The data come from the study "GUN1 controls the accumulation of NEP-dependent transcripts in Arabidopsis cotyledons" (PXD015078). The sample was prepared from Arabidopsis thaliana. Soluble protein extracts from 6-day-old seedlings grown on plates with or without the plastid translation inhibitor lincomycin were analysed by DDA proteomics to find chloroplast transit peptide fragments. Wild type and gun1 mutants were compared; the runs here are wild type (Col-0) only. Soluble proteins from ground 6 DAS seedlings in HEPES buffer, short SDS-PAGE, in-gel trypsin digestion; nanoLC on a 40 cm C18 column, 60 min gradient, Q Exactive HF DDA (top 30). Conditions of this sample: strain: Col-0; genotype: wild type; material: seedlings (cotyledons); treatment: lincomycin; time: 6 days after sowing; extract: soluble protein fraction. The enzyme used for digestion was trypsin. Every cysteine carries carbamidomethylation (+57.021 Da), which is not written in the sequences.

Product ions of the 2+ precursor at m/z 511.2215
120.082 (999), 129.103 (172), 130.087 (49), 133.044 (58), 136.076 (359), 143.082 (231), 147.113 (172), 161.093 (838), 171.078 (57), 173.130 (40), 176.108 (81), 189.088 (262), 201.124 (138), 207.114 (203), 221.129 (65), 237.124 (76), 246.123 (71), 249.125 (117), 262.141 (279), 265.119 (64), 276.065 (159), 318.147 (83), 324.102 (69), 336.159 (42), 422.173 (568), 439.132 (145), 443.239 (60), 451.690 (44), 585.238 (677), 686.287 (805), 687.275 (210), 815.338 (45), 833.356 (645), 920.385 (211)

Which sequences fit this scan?
TSFTYCDK (confident, 99%)

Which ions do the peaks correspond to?
120.082 → Imm-F
129.103 → y1-H2O
130.087 → y1-NH3
133.044 → Imm-C(cam)
136.076 → Imm-Y
147.113 → y1
161.093 → a2
171.078 → b2-H2O
189.088 → b2
221.129 → internal FT-CO
237.124 → internal TY-CO
249.125 → internal FT
262.141 → y2
265.119 → internal TY
276.065 → internal CD
318.147 → b3-H2O
324.102 → internal YC
336.159 → b3
422.173 → y3
439.132 → internal YCD
451.690 → y7-H2O²⁺
585.238 → y4
686.287 → y5
815.338 → y6-H2O
833.356 → y6
920.385 → y7